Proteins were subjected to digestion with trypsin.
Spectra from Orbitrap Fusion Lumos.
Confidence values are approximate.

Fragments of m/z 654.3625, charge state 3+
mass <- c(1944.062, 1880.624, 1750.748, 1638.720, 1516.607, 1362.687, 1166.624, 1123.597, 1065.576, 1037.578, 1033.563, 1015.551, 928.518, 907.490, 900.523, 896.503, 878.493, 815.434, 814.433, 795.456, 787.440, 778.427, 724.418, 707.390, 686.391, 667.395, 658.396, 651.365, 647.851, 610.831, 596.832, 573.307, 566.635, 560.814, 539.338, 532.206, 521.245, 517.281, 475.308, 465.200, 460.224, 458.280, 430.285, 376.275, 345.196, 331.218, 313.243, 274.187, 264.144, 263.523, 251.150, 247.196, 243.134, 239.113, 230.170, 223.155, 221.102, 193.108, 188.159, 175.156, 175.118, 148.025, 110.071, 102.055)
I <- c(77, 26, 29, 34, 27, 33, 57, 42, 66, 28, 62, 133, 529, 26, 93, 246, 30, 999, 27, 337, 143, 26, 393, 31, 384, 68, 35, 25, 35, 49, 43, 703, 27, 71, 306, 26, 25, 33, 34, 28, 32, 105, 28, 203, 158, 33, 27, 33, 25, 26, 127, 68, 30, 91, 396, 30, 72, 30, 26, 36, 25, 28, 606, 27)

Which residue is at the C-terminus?
That is lysine (K).

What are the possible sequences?
1. (+229.16)-DIDIELHTAGQYK(+229.16) | near certain

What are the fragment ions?
mz,ion
376.275,y1
539.338,y2
667.395,y3
724.418,y4
795.456,y5
896.503,y6
1033.563,y7
517.281,y7++
345.196,b1
458.280,b2
573.307,b3
686.391,b4
815.434,b5
928.518,b6
1065.576,b7
1166.624,b8
707.390,y4-NH3
778.427,y5-NH3
878.493,y6-H2O
1015.551,y7-H2O
430.285,a2
658.396,a4
787.440,a5
900.523,a6
1037.578,a7
221.102,internal HT-H2O
223.155,internal LH-CO
239.113,internal HT
243.134,internal IE
251.150,internal LH
102.055,imm. E
110.071,imm. H
230.170,whole tag

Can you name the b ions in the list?
b1, b2, b3, b4, b5, b6, b7 and b8.